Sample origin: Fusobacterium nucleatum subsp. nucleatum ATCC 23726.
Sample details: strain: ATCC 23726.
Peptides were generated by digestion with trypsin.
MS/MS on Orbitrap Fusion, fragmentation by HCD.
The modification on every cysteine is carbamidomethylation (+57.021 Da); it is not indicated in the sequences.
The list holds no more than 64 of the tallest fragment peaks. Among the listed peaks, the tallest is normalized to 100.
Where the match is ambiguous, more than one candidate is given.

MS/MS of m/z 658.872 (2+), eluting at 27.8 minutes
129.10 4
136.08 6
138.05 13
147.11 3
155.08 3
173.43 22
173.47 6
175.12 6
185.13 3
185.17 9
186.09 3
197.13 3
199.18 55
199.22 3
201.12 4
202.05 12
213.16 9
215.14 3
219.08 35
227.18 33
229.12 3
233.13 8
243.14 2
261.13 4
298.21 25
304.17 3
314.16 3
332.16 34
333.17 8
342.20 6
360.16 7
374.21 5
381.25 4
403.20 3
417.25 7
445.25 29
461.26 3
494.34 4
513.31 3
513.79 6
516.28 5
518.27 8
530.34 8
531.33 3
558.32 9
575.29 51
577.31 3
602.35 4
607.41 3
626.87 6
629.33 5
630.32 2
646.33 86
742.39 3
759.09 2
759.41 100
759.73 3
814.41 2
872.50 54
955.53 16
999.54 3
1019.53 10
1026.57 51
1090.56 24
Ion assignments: y1 +R = 175.12; y5 = 518.27; y6 +G = 575.29; y7 +A = 646.33; y8 +L = 759.41; y9 +I = 872.50; y10 +M(+15.99) = 1019.53; y11 +A = 1090.56; b2 +II = 227.18; b3 +A = 298.21; b4 +M(+15.99) = 445.25; y10-CH4SO = 955.53; y11-CH4SO = 1026.57; a2 = 199.18; a4 = 417.25; p-CH4SO++ = 626.87; internal-GQ = 186.09; internal-AM(+15.99) = 219.08; internal-M(+15.99)I-CO = 233.13; internal-M(+15.99)I = 261.13; internal-IAM(+15.99) = 332.16; internal-M(+15.99)IL = 374.21
Call: IIAM(+15.99)ILAGGQGTR (very strong, 99%)
Formula: C56H101N17O17S
Share of listed intensity explained: 75%
Cleavages seen: 8 of 12
Species: Fusobacterium nucleatum
Order not fixed by the main ion series: G9-T12